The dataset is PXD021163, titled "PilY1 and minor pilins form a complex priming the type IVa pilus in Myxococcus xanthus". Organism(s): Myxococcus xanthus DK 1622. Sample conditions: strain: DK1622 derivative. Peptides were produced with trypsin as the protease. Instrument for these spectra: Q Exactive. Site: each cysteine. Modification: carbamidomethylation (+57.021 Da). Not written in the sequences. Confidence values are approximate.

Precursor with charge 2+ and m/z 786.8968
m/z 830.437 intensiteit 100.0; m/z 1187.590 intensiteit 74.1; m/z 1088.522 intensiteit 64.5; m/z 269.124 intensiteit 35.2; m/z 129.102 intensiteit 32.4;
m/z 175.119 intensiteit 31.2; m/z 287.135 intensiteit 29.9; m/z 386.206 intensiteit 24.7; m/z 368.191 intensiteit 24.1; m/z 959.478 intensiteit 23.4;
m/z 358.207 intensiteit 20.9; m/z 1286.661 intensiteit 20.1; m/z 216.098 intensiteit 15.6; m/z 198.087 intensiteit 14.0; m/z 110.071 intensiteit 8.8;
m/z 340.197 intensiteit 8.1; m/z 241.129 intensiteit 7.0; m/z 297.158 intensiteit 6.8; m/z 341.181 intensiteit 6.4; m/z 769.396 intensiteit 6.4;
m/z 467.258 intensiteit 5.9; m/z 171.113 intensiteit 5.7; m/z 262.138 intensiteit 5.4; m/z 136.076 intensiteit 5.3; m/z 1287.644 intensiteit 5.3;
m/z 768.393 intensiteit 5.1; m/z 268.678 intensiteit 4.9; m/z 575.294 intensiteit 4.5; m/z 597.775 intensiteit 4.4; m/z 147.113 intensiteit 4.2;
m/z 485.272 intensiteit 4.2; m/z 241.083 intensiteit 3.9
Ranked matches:
#1 GGTAVVEEPASGLTER | fairly high
Modifications: none
Calculated mass: 1571.7791 Da
Matched intensity: 81%
Backbone bonds with an ion: 7 of 15
Stretches of unproven order: G1-T3, P9-E15
Peak identities: 171.113 [internal AV], 175.119 [y1], 198.087 [b3-H2O], 216.098 [b3], 269.124 [b4-H2O], 287.135 [b4], 358.207 [a5], 368.191 [b5-H2O], 386.206 [b5], 467.258 [b6-H2O], 485.272 [b6], 830.437 [y8], 959.478 [y9], 1088.522 [y10], 1187.590 [y11], 1286.661 [y12]